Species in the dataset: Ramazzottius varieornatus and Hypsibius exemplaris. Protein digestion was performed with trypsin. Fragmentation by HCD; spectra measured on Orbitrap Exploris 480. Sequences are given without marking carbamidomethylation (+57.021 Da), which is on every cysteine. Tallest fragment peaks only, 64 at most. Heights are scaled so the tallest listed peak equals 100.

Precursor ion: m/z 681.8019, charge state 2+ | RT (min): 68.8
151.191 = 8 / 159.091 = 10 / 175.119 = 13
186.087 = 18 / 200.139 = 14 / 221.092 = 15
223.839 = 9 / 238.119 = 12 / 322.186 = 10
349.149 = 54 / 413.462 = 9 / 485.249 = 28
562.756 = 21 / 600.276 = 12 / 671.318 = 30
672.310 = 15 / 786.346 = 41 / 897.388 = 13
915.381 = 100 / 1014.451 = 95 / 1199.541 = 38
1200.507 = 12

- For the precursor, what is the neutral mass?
  That works out to 1361.589 Da: (m/z − 1.00728) × 2.

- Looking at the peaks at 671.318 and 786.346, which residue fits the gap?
  Gap: 115.028 | Match: aspartate (D) | Residue mass: 115.027

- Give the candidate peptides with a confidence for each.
  YGQVEDAN[Deamidated]YFR
Conf.: 99%
Runners-up: -

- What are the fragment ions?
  [(175.119, "y1"), (322.186, "y2"), (485.249, "y3"), (600.276, "y4"), (671.318, "y5"), (786.346, "y6"), (915.381, "y7"), (1014.451, "y8"), (1199.541, "y10"), (221.092, "b2"), (349.149, "b3"), (562.756, "y9-H2O++"), (186.087, "GQ internal")]

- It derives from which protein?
  NADH-ubiquinone oxidoreductase 75 kDa subunit, mitochondrial (RvY_14925-1, A0A1D1VT02, Ramazzottius varieornatus), residues 702 to 712.

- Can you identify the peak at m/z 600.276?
  At m/z 600.276 the ion is y4, which denotes the last 4 residues (NYFR), charge 1+.